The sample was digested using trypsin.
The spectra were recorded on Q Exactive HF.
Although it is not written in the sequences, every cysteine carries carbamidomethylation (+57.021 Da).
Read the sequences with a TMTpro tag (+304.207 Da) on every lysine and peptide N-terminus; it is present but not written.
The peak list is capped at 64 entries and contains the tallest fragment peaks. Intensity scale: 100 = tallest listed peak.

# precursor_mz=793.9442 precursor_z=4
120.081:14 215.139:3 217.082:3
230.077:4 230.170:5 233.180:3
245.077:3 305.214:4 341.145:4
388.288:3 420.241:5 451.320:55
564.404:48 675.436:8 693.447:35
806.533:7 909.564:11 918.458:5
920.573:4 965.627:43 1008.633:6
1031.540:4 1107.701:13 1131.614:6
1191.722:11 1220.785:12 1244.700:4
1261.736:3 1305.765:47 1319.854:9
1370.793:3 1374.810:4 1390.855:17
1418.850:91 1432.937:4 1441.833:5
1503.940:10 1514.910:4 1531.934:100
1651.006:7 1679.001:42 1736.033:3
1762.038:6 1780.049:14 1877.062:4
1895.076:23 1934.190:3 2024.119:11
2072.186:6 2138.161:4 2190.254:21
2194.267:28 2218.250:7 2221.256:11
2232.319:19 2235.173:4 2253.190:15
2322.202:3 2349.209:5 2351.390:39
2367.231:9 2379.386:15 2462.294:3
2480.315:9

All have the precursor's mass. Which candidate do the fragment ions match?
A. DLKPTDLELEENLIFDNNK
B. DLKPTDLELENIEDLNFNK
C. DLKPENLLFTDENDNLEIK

C; DLKPENLLFTDENDNLEIK. Matched b and y ion counts: 3 for A, 4 for B and 19 for C.

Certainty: very high, 99%
What each peak is: 120.081 is imm(F), 217.082 is internal TD, 230.077 is internal ND, 245.077 is internal DE, 305.214 is tag ion, 341.145 is internal PEN, 420.241 is b1+, 451.320 is y1+, 564.404 is y2+, 675.436 is y3-H2O+, 693.447 is y3+, 806.533 is y4+, 920.573 is y5+, 965.627 is b3+, 1191.722 is b5+, 1305.765 is b6+, 1390.855 is a7+, 1418.850 is b7+, 1503.940 is a8+, 1514.910 is b8-NH3+, 1531.934 is b8+, 1651.006 is a9+, 1679.001 is b9+, 1762.038 is b10-H2O+, 1780.049 is b10+, 1877.062 is b11-H2O+, 1895.076 is b11+, 2024.119 is b12+, 2138.161 is b13+, 2235.173 is b14-H2O+, 2253.190 is b14+, 2349.209 is b15-H2O+, 2367.231 is b15+, 2462.294 is b16-H2O+, 2480.315 is b16+